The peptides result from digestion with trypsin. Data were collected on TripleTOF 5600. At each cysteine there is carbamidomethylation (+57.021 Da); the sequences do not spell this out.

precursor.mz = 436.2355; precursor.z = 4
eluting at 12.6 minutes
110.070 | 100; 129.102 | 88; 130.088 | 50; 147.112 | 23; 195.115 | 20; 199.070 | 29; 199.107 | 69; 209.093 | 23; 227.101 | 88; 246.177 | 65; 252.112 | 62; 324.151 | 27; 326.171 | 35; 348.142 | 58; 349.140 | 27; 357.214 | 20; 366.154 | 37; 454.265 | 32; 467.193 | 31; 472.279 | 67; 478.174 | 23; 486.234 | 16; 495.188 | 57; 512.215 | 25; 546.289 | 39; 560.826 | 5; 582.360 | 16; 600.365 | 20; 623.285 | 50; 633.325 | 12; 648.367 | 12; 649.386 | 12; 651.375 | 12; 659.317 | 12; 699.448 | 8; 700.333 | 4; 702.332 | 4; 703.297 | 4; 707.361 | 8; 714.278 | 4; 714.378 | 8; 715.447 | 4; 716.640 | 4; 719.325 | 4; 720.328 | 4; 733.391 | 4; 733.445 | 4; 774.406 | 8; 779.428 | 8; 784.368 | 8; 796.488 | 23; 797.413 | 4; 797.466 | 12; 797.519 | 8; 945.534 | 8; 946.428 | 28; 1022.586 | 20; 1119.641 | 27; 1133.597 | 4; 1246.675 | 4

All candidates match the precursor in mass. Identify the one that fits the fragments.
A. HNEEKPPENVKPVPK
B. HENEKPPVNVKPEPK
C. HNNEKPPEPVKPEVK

Selected: C, HNNEKPPEPVKPEVK. Number of matched b and y ions: 2 for A, 1 for B and 13 for C.

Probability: 99%
Annotation: 110.070 imm(H); 227.101 internal PE; 129.102 y1-H2O; 199.107 internal PE-CO; 472.279 y4; 246.177 y2; 252.112 b2; 348.142 b3-H2O; 495.188 b4; 623.285 b5; 130.088 y1-NH3; 366.154 b3; 326.171 internal EPV; 454.265 y4-H2O; 946.428 b8; 1119.641 y10; 324.151 internal PPE; 209.093 internal PE-H2O; 478.174 b4-NH3; 796.488 y7; 147.112 y1; 600.365 y5; 357.214 y3-H2O; 1022.586 y9; 582.360 y5-H2O; 648.367 internal PPEPVK; 699.448 y6; 702.332 b6-H2O; 720.328 b6